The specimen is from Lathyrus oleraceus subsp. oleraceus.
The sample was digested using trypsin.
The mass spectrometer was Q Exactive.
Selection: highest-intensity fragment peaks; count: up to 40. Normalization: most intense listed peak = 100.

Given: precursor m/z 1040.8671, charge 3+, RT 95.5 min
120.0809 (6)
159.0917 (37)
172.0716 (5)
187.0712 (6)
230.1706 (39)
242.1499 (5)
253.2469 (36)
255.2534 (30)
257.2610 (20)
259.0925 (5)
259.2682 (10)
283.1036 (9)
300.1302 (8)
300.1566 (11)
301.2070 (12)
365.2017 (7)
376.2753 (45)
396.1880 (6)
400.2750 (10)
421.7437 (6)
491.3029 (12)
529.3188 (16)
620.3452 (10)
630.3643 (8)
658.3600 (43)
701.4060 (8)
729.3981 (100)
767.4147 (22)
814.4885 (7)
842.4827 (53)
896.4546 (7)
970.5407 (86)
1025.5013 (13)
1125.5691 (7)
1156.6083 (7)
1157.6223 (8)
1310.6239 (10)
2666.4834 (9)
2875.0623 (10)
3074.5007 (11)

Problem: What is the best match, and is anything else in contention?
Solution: [TMT6plex]-AVEEAIQWLEGNQLGEVEEFEDK[TMT6plex] (almost certain)

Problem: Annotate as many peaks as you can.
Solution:
* 120.0809 = imm. F
* 159.0917 = imm. W
* 172.0716 = int GN
* 187.0712 = int EG
* 230.1706 = intact tag
* 242.1499 = int IQ
* 259.0925 = int EE
* 300.1302 = int GNQ
* 300.1566 = int LEG
* 301.2070 = b1+
* 376.2753 = y1+
* 400.2750 = b2+
* 491.3029 = y2+
* 529.3188 = b3+
* 620.3452 = y3+
* 630.3643 = a4+
* 658.3600 = b4+
* 701.4060 = a5+
* 729.3981 = b5+
* 767.4147 = y4+
* 814.4885 = a6+
* 842.4827 = b6+
* 896.4546 = y5+
* 970.5407 = b7+
* 1025.5013 = y6+
* 1310.6239 = y9+

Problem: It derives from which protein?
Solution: Heat shock protein hsp70 (hsp70, Q40980, Pisum sativum), residues 578 to 600.

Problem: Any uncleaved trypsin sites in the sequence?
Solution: None present.